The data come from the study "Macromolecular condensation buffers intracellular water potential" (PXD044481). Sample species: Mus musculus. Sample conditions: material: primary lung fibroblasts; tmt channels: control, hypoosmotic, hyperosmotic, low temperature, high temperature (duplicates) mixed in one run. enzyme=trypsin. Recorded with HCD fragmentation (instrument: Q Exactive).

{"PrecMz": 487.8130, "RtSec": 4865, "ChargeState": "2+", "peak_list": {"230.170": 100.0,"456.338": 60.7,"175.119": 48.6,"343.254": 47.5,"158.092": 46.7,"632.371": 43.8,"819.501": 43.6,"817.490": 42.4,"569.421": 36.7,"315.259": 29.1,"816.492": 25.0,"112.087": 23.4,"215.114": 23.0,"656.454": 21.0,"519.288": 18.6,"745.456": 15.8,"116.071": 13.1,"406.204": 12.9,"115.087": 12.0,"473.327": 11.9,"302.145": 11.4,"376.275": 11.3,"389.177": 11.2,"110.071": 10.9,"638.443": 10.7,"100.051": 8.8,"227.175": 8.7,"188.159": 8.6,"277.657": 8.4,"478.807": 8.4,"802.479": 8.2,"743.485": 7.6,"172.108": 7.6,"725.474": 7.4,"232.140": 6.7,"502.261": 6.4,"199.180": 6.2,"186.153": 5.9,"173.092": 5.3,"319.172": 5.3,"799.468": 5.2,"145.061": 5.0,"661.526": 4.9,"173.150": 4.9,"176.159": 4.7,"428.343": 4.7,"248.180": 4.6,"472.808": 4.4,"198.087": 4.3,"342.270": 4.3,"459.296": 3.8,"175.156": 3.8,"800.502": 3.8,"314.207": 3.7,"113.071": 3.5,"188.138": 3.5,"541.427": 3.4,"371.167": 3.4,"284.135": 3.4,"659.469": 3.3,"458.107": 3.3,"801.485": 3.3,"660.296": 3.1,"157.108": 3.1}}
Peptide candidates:
1. (tmt)-ILLSSGR | 99%
Mods: a TMT 6/10/11-plex tag on the N-terminus
Elemental formula: C40[13C]4H80N11[15N]O12
Theoretical neutral mass: 973.6123 Da
Precursor error: -0.9 ppm
Matched intensity: 67%
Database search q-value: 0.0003
Taxon: Mus musculus
Precursor neutral mass: 973.611 Da
Residues whose order the peaks leave open: none
Matched peaks:
ion	m/z
y1	175.119
y2	232.140
y3	319.172
y4	406.204
y5	519.288
y6	632.371
b1	343.254
b2	456.338
b3	569.421
b4	656.454
b5	743.485
b6	800.502
y1-H2O	157.108
y1-NH3	158.092
y2-NH3	215.114
y3-NH3	302.145
y4-NH3	389.177
y5-NH3	502.261
b4-H2O	638.443
b5-H2O	725.474
a1	315.259
a2	428.343
a3	541.427
precursor-H2O^2+	478.807
internal-SG	145.061
internal-LL-CO	199.180
internal-LL	227.175
internal-LLS	314.207
immonium R-NH3	112.087
intact tag	230.170